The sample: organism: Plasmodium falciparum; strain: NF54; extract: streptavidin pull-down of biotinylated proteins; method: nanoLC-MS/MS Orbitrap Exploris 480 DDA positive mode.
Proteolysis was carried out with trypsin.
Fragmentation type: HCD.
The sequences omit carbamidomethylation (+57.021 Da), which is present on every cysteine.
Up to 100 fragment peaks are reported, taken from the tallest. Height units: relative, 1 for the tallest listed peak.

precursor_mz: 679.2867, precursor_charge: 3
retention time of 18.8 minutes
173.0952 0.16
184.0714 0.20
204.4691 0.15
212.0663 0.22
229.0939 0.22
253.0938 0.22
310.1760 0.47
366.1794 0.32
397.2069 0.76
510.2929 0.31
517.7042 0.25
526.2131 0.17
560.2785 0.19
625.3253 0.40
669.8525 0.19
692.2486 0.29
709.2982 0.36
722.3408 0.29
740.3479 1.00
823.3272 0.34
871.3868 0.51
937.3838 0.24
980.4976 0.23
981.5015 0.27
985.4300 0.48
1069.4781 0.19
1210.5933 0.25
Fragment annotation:
| m/z | ion |
|---|---|
| 310.1760 | y2 +YK |
| 397.2069 | y3 +S |
| 510.2929 | y4 +I |
| 625.3253 | y5 +D |
| 740.3479 | y6 +D |
| 871.3868 | y7 +M |
| 985.4300 | y8 +N |
| 366.1794 | b3 +IDH |
| 709.2982 | b6 +NND |
| 823.3272 | b7 +N |
| 937.3838 | b8 +N |
| 526.2131 | b9++ +N |
| 722.3408 | y6-H2O |
| 517.7042 | b9-NH3++ |
| 229.0939 | internal NN |
| 253.0938 | internal DH |
Peptide matches:
1. IDHNNDNNNNMDDISYK: very strong
PTMs: none; Molecular formula: C81H122N26O34S; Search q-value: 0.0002